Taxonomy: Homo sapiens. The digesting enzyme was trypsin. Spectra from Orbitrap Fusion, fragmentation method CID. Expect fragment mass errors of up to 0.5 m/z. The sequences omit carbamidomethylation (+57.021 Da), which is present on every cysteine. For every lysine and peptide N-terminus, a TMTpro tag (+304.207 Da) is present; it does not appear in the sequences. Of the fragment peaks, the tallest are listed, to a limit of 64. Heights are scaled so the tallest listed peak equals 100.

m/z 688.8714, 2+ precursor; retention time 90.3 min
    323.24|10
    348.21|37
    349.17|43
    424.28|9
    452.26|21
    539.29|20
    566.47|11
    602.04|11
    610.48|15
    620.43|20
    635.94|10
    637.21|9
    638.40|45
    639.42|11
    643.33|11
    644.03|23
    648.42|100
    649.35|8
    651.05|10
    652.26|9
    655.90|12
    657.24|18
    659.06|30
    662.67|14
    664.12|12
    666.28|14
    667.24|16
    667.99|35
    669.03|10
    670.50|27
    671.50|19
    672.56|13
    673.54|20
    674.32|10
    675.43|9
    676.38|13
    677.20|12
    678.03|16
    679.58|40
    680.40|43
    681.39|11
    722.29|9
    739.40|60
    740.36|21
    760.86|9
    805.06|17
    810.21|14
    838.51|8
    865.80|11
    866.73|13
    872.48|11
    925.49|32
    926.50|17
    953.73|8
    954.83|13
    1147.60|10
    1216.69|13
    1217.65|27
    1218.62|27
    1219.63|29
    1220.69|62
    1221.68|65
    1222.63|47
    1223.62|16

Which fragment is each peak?
739.40 [y6]; 838.51 [y7 +V]; 925.49 [y8 +S]; 452.26 [b1 +F]; 539.29 [b2 +S]; 638.40 [b3 +V]; 872.48 [b5 +PH]; 620.43 [b3-H2O]; 424.28 [a1]; 610.48 [a3]; 679.58 [prec-H2O(2+)]; 639.42 [b3 13C]; 740.36 [y6 13C]; 926.50 [y8 13C]

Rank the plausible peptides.
FSVPHVCAR - 0.99